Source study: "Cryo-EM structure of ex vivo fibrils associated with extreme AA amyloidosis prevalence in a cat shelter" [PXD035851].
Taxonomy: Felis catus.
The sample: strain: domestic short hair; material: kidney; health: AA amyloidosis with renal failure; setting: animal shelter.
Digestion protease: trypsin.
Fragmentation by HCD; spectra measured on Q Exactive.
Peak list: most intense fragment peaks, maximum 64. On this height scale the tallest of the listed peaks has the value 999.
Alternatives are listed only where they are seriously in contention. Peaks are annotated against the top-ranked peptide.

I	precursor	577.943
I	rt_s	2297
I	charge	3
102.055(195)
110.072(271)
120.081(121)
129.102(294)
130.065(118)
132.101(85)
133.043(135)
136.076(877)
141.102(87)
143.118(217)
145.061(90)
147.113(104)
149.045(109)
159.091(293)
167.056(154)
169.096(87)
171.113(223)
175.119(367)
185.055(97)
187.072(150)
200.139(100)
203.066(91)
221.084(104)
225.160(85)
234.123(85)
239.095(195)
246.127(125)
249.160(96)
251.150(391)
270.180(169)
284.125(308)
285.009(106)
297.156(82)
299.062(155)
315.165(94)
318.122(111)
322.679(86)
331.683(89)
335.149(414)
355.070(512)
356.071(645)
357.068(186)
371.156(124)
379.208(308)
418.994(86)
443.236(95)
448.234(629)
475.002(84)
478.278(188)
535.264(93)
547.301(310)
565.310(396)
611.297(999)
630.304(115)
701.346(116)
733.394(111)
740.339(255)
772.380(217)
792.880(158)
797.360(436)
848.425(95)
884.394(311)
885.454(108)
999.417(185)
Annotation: 611.30 (y4), 136.08 (Imm-Y), 448.23 (y3), 797.36 (y6), 335.15 (y2), 565.31 (b5), 251.15 (b2), 175.12 (y1), 884.39 (y7), 547.30 (b5-H2O), 284.13 (int(PAD)), 379.21 (b3), 110.07 (Imm-H), 740.34 (y5), 102.06 (Imm-E), 478.28 (b4), 999.42 (y8), 187.07 (int(AD)), 133.04 (Imm-C(cam)), 371.16 (int(SPAD)), 733.39 (b7), 318.12 (y2-NH3), 185.06 (int(DS-H2O)), 848.43 (b8), 315.17 (int(QVS)), 203.07 (int(DS)), 145.06 (int(SG)), 331.68 (b6^2+), 141.10 (int(PA-CO)), 169.10 (int(PA)), 322.68 (b6-H2O^2+), 297.16 (int(QVS-H2O))
Leading candidate: LHQVSPADSGEYIC[+57.0215]R
Assignment confidence: very strong
Calculated monoisotopic mass: 1730.8046 Da
Share of listed intensity explained: 61%
Bonds covered: 13 of 14
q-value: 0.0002
Protein: Heparan sulfate proteoglycan 2 (HSPG2, A0ABI8AJX6)
Species: Felis catus
Observed mass: 1730.807 Da